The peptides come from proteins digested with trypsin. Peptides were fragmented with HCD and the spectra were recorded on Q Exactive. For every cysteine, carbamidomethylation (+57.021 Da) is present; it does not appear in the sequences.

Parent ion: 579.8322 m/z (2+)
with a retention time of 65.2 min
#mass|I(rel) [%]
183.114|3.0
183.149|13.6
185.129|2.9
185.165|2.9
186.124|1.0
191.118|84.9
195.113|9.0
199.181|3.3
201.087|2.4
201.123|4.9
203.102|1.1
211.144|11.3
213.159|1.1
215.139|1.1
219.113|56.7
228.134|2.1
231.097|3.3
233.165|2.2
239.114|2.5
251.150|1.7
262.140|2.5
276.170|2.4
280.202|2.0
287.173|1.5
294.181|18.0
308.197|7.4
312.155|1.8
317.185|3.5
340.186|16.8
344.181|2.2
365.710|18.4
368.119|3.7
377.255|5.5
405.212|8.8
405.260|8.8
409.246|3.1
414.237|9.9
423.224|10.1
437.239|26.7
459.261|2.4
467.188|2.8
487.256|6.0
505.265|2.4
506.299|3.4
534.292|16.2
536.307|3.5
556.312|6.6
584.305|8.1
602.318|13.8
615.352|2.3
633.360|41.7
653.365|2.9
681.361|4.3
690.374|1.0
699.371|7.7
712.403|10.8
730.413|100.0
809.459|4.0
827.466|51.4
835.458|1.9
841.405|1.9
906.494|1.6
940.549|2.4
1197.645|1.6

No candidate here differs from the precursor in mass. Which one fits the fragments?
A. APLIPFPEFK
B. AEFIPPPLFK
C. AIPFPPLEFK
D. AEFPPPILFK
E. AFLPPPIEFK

E

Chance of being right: 0.99
Peaks accounted for:
183.149 → internal-LP-CO
191.118 → a2
195.113 → internal-PP
211.144 → internal-LP
219.113 → b2
276.170 → y2-H2O
294.181 → y2
308.197 → internal-LPP
317.185 → y5++
340.186 → internal-PIE
365.710 → y6++
405.212 → y3-H2O
414.237 → y7++
423.224 → y3
437.239 → internal-PPIE
487.256 → internal-PIEF
534.292 → internal-PPPIE
536.307 → y4
584.305 → internal-PPIEF
615.352 → y5-H2O
633.360 → y5
681.361 → internal-PPPIEF
712.403 → y6-H2O
730.413 → y6
809.459 → y7-H2O
827.466 → y7
940.549 → y8